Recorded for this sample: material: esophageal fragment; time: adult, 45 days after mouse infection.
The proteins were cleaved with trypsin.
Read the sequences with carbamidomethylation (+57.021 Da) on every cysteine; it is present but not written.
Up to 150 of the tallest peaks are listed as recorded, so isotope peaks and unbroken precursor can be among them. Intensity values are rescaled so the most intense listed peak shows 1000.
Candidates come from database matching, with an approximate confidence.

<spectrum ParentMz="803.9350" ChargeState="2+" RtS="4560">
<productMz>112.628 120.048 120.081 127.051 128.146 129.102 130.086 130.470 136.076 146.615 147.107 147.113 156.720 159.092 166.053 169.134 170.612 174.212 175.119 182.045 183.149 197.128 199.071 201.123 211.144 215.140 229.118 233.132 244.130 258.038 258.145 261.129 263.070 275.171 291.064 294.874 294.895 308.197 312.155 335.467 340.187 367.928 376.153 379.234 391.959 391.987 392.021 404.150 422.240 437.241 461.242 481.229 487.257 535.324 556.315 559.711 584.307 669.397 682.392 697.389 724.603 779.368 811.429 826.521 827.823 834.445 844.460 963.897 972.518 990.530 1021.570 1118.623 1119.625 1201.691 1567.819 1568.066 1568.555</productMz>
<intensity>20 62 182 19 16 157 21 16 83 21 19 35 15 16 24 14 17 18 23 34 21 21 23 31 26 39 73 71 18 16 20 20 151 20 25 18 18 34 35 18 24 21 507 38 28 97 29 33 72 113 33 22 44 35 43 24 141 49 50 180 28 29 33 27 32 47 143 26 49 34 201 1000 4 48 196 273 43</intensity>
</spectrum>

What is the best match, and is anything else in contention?
- IDM[Oxidation]LPPIEFIFQK: 99%

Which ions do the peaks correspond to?
immonium F = 120.081, y1-H2O = 129.102, y1-NH3 = 130.086, y1 = 147.113, int LP-CO = 183.149, a2 = 201.123, int LP = 211.144, b2 = 229.118, int M[Oxidation]L-CO = 233.132, y2-NH3 = 258.145, int M[Oxidation]L = 261.129, int DM[Oxidation] = 263.070, y2 = 275.171, int LPP = 308.197, b3-CH4SO = 312.155, int PIE = 340.187, b3 = 376.153, y3 = 422.240, int PPIE = 437.241, int PIEF = 487.257, y4 = 535.324, int PPIEF = 584.307, y5 = 682.392, int PPIEFI = 697.389, y6 = 811.429, y8 = 1021.570, y9 = 1118.623, y9 M+1 = 1119.625

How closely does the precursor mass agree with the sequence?
A theoretical m/z of 803.9311 puts the error at +4.8 ppm.

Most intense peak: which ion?
Identity of m/z 1118.623: y9 - the last 9 residues (PPIEFIFQK), charge 1+.

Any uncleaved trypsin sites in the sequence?
No missed sites.

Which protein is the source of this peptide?
Subfamily A1A unassigned peptidase (A01 family) (A0A3Q0KM05), residues 309 to 321 (other genes whose proteins hold it: 2).